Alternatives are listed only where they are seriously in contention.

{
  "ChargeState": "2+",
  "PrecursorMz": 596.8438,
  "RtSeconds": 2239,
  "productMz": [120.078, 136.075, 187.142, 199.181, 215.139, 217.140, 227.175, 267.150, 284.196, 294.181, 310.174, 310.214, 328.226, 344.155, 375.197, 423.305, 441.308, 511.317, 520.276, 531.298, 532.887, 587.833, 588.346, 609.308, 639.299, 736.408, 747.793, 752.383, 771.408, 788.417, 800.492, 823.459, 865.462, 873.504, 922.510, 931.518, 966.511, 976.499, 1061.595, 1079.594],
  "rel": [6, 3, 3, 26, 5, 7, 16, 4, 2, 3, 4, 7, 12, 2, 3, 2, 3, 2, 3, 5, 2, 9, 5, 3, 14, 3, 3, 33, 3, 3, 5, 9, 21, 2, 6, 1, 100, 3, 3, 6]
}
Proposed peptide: LLTLIDDVYK
ID confidence: very strong
PTMs: none
Elemental formula: C56H93N11O17
Theoretical neutral mass: 1191.6751 Da
Mass error: -1.7 ppm
Explained intensity: 76%
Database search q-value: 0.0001
Taxon: Actinidia chinensis
Observed mass: 1191.673 Da
Order not shown by the fragments: D6-V8, Y9-K10
Matched peaks:
- 310.174: y2
- 639.299: y5
- 752.383: y6
- 865.462: y7
- 966.511: y8
- 1079.594: y9
- 227.175: b2
- 328.226: b3
- 441.308: b4
- 1061.595: y9-H2O
- 531.298: y9-H2O++
- 310.214: b3-H2O
- 199.181: a2
- 587.833: parent-H2O++
- 215.139: LT internal
- 136.075: imm Y

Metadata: Taxonomy: Actinidia chinensis. Extracellular vesicles (pollensomes) were isolated from the medium of kiwi pollen germinated in vitro and profiled by proteomics. The aim was to characterise the vesicle proteome and its markers such as ALIX homolog. The peptides come from proteins digested with trypsin. Instrument: TripleTOF 6600.